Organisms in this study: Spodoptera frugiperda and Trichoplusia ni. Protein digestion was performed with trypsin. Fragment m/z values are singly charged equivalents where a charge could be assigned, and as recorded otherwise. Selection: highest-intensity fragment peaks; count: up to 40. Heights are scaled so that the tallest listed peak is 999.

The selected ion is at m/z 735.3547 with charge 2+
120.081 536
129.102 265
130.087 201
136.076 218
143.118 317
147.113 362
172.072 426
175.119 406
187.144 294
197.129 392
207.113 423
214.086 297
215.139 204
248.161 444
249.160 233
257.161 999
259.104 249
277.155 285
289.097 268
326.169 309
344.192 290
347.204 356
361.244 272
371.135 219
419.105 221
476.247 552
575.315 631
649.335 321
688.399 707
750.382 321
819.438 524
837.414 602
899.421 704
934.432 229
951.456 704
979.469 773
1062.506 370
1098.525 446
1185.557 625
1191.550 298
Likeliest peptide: GGGLSFNSTC[Carbamidomethyl]QLTK (almost certain, 99%)
Molecular formula: C61H100N18O22S; Mass error: -2.2 ppm; Bond coverage: 10 of 13; Order not shown by the fragments: C10-Q11
Peak annotations: 120.081 (imm(F)), 129.102 (y(1)-18), 130.087 (y(1)-17), 147.113 (y(1)), 172.072 (b(3)), 248.161 (y(2)), 361.244 (y(3)), 649.335 (y(5)), 750.382 (y(6)), 837.414 (y(7)), 934.432 (y(8)-17), 951.456 (y(8)), 1098.525 (y(9)), 1185.557 (y(10))